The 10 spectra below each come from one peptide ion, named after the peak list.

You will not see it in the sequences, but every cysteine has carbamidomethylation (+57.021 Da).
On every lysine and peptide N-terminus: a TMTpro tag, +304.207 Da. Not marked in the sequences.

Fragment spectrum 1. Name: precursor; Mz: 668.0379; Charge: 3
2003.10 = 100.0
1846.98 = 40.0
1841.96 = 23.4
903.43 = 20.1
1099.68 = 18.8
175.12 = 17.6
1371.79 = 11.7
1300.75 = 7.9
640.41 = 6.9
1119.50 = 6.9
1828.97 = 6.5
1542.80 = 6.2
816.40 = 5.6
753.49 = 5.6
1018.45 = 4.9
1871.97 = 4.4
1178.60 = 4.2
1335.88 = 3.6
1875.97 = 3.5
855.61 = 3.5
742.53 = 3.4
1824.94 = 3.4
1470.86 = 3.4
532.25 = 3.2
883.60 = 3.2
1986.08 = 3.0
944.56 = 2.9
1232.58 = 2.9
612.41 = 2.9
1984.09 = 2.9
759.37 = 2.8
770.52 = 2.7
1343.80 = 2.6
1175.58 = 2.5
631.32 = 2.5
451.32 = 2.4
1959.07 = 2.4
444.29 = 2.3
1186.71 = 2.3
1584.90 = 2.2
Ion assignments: 175.12 y1 +R, 532.25 y4 +NQD, 631.32 y5 +V, 759.37 y7 +GA, 816.40 y8 +G, 903.43 y9 +S, 1018.45 y10 +D, 1119.50 y11 +T, 1232.58 y12 +L, 770.52 b4, 883.60 b5 +L, 1099.68 b7 +TD, 1186.71 b8 +S, 1300.75 b10 +GG, 1371.79 b11 +A, 1470.86 b12 +V, 1584.90 b13 +N, 640.41 b3-NH3, 753.49 b4-NH3, 742.53 a4, 855.61 a5, 1343.80 a11
Match: RPVLLTDSGGAVNQDR
Chance of being right: 99%
Other possibilities: none in contention
Mods: only the fixed ones | Molecular formula: C78[13C]7H145N25[15N]2O28 | Precursor mass error: -0.5 ppm | Protein's organism: Python bivittatus | Order taken from the database: R1-L4, Q14-D15

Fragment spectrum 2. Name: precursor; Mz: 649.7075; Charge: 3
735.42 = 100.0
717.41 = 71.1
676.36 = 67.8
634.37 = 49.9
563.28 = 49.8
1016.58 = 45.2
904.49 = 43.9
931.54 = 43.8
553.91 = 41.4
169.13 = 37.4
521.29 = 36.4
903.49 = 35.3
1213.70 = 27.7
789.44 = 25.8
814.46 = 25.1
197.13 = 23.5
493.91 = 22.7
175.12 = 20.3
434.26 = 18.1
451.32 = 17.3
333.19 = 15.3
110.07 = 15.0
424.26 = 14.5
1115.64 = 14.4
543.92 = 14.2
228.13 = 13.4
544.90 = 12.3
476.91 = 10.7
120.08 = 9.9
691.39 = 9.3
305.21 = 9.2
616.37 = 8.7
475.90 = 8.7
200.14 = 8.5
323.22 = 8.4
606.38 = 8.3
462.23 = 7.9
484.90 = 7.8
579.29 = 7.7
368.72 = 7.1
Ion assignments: 175.12 y1 +R, 333.19 y3 +SA, 462.23 y4 +E, 563.28 y5 +T, 676.36 y6 +L, 789.44 y7 +L, 903.49 y8 +N, 1016.58 y9 +L, 1115.64 y10 +V, 434.26 b1 +E, 521.29 b2 +S, 634.37 b3 +L, 735.42 b4 +T, 931.54 b6 +PV, 616.37 b3-H2O, 717.41 b4-H2O, 814.46 b5-H2O, 606.38 a3, 169.13 internal-PV-CO, 197.13 internal-PV, 200.14 internal-LN-CO, 228.13 internal-LN, 424.26 internal-PVLN, 305.21 whole tag
Match: ESLTPVLNLLTESAR
Chance of being right: 99%
Other possibilities: none in contention
Mods: only the fixed ones | Molecular formula: C79[13C]7H148N20[15N]2O28 | Precursor mass error: -0.1 ppm | Protein's organism: Python bivittatus | Order taken from the database: S13-A14

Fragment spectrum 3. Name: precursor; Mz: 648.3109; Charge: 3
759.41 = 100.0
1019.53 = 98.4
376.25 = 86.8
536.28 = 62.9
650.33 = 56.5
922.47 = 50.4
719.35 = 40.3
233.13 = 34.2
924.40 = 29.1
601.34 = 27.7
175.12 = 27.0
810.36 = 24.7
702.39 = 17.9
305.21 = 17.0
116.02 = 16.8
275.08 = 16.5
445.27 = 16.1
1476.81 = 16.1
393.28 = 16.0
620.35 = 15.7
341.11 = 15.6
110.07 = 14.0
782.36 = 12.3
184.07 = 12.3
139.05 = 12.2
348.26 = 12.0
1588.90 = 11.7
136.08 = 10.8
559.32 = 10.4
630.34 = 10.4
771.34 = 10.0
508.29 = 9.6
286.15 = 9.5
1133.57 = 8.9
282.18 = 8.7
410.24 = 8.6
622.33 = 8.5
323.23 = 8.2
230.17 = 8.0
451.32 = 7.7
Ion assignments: 175.12 y1 +R, 601.34 y5, 702.39 y6 +T, 759.41 y7 +G, 922.47 y8 +Y, 1019.53 y9 +P, 1133.57 y10 +N, 376.25 b1 +A, 536.28 b2 +C, 650.33 b3 +N, 810.36 b4 +C, 924.40 b5 +N, 286.15 y2-NH3, 348.26 a1, 508.29 a2, 622.33 a3, 782.36 a4, 275.08 internal-CN, 136.08 imm(Y), 305.21 whole tag
Match: ACNCNPYGTANLQR
Chance of being right: 99%
Other possibilities: none in contention
Mods: only the fixed ones | Molecular formula: C73[13C]7H128N24[15N]2O26S2 | Precursor mass error: -0.1 ppm | Protein's organism: Python bivittatus | Order taken from the database: A10-Q13

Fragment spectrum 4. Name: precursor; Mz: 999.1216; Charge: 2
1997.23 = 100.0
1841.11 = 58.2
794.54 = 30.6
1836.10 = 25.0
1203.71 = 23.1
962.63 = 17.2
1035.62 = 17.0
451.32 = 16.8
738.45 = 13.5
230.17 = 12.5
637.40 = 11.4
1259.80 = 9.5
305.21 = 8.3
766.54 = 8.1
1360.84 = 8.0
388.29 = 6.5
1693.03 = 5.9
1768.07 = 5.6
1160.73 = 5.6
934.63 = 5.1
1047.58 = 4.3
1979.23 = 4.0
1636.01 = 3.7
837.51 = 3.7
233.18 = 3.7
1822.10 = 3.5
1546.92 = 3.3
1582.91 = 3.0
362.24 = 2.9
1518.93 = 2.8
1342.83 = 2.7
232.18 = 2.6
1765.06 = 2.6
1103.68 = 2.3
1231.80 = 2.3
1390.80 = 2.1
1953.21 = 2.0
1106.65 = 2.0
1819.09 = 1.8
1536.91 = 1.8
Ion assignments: 451.32 y1 +K, 637.40 y2 +W, 738.45 y3 +T, 837.51 y4 +V, 1035.62 y6 +PT, 1106.65 y7 +A, 1203.71 y8 +P, 1636.01 y9 +K, 362.24 b1 +G, 794.54 b2 +K, 962.63 b4 +PA, 1160.73 b6 +PT, 1259.80 b7 +V, 1360.84 b8 +T, 1546.92 b9 +W, 1342.83 b8-H2O, 766.54 a2, 934.63 a4, 1231.80 a7, 1518.93 a9, 1997.23 parent, 305.21 whole tag
Match: GKPAPTVTWK
Chance of being right: 99%
Other possibilities: none in contention
Mods: only the fixed ones | Molecular formula: C75[13C]21H156N16[15N]6O22 | Precursor mass error: -0.2 ppm | Protein's organism: Python bivittatus | Order taken from the database: P5-T6

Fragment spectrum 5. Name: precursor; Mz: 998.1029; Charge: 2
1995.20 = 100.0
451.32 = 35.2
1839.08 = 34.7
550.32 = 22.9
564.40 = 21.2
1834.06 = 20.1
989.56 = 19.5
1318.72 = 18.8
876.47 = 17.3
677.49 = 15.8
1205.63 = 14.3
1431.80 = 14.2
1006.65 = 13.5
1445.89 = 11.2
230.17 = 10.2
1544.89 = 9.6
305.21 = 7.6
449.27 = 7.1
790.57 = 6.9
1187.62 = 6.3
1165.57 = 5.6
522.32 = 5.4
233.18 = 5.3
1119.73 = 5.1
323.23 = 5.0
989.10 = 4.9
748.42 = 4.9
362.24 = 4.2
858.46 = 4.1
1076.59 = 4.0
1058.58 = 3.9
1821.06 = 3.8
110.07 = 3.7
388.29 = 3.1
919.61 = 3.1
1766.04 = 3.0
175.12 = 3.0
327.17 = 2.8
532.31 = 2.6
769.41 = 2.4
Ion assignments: 451.32 y1 +K, 564.40 y2 +I, 677.49 y3 +I, 790.57 y4 +I, 919.61 y5 +E, 1006.65 y6 +S, 1119.73 y7 +I, 1445.89 y10 +PTQ, 362.24 b1 +G, 449.27 b2 +S, 550.32 b3 +T, 748.42 b5 +PT, 876.47 b6 +Q, 989.56 b7 +I, 1076.59 b8 +S, 1205.63 b9 +E, 1318.72 b10 +I, 1431.80 b11 +I, 1544.89 b12 +I, 532.31 b3-H2O, 858.46 b6-H2O, 1058.58 b8-H2O, 1187.62 b9-H2O, 522.32 a3, 989.10 parent-H2O^2, 1995.20 parent, 327.17 internal-PTQ, 305.21 whole tag
Match: GSTPTQISEIIIK
Chance of being right: 99%
Other possibilities: none in contention
Mods: only the fixed ones | Molecular formula: C77[13C]14H157N17[15N]4O27 | Precursor mass error: +0.2 ppm | Protein's organism: Python bivittatus | Order taken from the database: P4-T5

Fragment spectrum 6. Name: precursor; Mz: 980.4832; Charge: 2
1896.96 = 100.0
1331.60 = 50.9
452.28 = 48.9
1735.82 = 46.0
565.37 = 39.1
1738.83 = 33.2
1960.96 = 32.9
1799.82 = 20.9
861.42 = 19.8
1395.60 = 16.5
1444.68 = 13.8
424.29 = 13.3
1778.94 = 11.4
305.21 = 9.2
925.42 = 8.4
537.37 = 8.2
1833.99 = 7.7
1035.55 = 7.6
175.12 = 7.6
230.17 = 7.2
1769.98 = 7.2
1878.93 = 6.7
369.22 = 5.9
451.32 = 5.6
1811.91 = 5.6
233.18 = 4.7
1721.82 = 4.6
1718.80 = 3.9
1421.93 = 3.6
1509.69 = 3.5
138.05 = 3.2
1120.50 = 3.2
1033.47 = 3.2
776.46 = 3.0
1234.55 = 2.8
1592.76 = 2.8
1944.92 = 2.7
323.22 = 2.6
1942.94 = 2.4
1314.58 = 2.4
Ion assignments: 175.12 y1 +R, 925.42 y8, 1395.60 y13, 452.28 b1 +F, 565.37 b2 +L, 776.46 b4 +PN, 1035.55 b7 +SGD, 861.42 y8-CH4SO, 1033.47 y10-CH4SO, 1120.50 y11-CH4SO, 1234.55 y12-CH4SO, 1331.60 y13-CH4SO, 1444.68 y14-CH4SO, 424.29 a1, 537.37 a2, 305.21 whole tag
Match: FLPNSGDSTLAM[+15.9949]CAR
Chance of being right: 90%
Other possibilities: none in contention
Mods: oxidation on M12 | Molecular formula: C76[13C]7H135N21[15N]2O27S2 | Precursor mass error: +0.2 ppm | Protein's organism: Python bivittatus | Order taken from the database: P3-N4, S5-D7, S8-A14

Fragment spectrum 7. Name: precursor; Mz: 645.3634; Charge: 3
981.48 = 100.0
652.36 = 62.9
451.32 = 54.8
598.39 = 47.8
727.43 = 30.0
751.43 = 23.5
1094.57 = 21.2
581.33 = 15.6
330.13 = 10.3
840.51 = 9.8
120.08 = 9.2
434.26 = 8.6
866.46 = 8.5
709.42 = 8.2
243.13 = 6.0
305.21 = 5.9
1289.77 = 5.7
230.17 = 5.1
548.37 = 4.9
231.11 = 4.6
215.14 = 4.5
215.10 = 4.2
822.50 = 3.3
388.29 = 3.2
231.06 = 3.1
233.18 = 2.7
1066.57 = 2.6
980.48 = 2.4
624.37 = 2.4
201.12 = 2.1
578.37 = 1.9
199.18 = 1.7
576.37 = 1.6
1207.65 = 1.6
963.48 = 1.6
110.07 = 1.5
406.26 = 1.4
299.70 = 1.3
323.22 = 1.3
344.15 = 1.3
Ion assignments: 451.32 y1 +K, 598.39 y2 +F, 299.70 y2^2, 727.43 y3 +E, 840.51 y4 +L, 434.26 b1 +E, 581.33 b2 +F, 652.36 b3 +A, 751.43 b4 +V, 866.46 b5 +D, 981.48 b6 +D, 1094.57 b7 +L, 1207.65 b8 +L, 709.42 y3-H2O, 963.48 b6-H2O, 406.26 a1, 624.37 a3, 1066.57 a7, 215.10 internal-VD, 215.14 internal-LE-CO, 231.06 internal-DD, 243.13 internal-LE, 330.13 internal-VDD, 344.15 internal-DDL, 120.08 imm(F), 305.21 whole tag
Match: EFAVDDLLEFK
Chance of being right: 99%
Other possibilities: none in contention
Mods: only the fixed ones | Molecular formula: C78[13C]14H142N14[15N]4O26 | Precursor mass error: -0.5 ppm | Protein's organism: Python bivittatus | Order taken from the database: none

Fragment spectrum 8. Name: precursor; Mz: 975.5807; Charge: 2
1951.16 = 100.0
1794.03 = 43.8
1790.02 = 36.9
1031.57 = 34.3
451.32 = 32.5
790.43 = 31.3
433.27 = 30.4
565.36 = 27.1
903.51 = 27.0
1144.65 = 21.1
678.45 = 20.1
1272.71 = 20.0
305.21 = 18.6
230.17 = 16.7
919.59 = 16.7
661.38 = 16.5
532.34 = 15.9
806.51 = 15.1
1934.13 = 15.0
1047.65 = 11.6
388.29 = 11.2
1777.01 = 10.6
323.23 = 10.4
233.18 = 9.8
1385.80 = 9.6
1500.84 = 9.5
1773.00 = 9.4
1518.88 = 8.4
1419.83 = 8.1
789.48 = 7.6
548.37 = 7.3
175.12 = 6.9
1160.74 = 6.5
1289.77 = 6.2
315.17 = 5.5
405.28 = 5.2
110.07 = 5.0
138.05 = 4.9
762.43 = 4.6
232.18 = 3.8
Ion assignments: 451.32 y1 +K, 565.36 y2 +N, 678.45 y3 +L, 806.51 y4 +Q, 919.59 y5 +L, 1047.65 y6 +Q, 1160.74 y7 +L, 1289.77 y8 +E, 433.27 b1 +Q, 532.34 b2 +V, 661.38 b3 +E, 790.43 b4 +E, 903.51 b5 +L, 1031.57 b6 +Q, 1144.65 b7 +L, 1272.71 b8 +Q, 1385.80 b9 +L, 789.48 y4-NH3, 405.28 a1, 762.43 a4, 305.21 whole tag
Match: QVEELQLQLNK
Chance of being right: 99%
Other possibilities: none in contention
Mods: only the fixed ones | Molecular formula: C74[13C]14H150N18[15N]4O26 | Precursor mass error: +1.3 ppm | Protein's organism: Python bivittatus | Order taken from the database: none

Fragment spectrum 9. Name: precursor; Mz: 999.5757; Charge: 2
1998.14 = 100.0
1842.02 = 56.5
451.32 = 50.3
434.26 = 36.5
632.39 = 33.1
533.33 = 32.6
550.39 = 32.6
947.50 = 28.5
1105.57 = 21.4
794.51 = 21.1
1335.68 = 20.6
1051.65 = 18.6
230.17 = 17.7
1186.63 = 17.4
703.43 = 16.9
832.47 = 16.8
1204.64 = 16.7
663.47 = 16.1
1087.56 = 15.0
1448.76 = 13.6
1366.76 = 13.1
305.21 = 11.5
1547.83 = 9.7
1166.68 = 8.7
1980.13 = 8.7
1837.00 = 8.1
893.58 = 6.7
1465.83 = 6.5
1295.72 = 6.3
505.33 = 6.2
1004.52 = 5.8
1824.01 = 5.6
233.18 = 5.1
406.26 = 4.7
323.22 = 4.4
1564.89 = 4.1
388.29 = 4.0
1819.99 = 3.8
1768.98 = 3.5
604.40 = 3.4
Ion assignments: 451.32 y1 +K, 550.39 y2 +V, 663.47 y3 +I, 794.51 y4 +M, 893.58 y5 +V, 1051.65 y7 +GT, 1166.68 y8 +D, 1295.72 y9 +E, 1366.76 y10 +A, 1465.83 y11 +V, 1564.89 y12 +V, 434.26 b1 +E, 533.33 b2 +V, 632.39 b3 +V, 703.43 b4 +A, 832.47 b5 +E, 947.50 b6 +D, 1004.52 b7 +G, 1105.57 b8 +T, 1204.64 b9 +V, 1335.68 b10 +M, 1448.76 b11 +I, 1547.83 b12 +V, 1087.56 b8-H2O, 1186.63 b9-H2O, 406.26 a1, 505.33 a2, 604.40 a3, 1998.14 parent, 305.21 whole tag
Match: EVVAEDGTVMIVK
Chance of being right: 99%
Other possibilities: none in contention
Mods: only the fixed ones | Molecular formula: C76[13C]14H154N16[15N]4O27S | Precursor mass error: +0.2 ppm | Protein's organism: Python bivittatus | Order taken from the database: none

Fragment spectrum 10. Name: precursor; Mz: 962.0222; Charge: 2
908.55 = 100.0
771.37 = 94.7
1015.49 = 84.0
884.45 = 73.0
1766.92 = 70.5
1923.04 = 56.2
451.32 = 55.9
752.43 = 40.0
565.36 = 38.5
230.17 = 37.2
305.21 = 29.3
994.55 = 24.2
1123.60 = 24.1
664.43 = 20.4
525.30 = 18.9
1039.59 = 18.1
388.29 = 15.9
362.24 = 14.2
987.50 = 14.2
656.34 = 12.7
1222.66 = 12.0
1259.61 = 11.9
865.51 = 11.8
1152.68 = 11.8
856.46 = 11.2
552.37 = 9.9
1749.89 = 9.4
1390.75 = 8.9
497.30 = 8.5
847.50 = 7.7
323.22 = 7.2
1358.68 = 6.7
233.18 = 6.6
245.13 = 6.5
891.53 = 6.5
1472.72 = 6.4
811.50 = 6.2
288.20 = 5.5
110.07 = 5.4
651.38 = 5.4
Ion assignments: 451.32 y1 +K, 565.36 y2 +N, 664.43 y3 +V, 811.50 y4 +F, 908.55 y5 +P, 1039.59 y6 +M, 1152.68 y7 +L, 362.24 b1 +G, 525.30 b2 +Y, 656.34 b3 +M, 771.37 b4 +D, 884.45 b5 +L, 1015.49 b6 +M, 1259.61 b8 +PF, 1358.68 b9 +V, 1472.72 b10 +N, 891.53 y5-NH3, 497.30 a2, 856.46 a5, 987.50 a6, 1923.04 parent, 245.13 internal-PF, 305.21 whole tag
Match: GYMDLMPFVNK
Chance of being right: 99%
Other possibilities: none in contention
Mods: only the fixed ones | Molecular formula: C76[13C]14H141N15[15N]4O22S2 | Precursor mass error: +0.4 ppm | Protein's organism: Python bivittatus | Order taken from the database: none

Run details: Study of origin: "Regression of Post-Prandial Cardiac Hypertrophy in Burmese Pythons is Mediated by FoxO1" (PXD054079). The sample material stems from Python bivittatus. Cleavage enzyme: trypsin. The measurements were made on Q Exactive HF-X. Note that fragments of known charge are reported as if singly charged.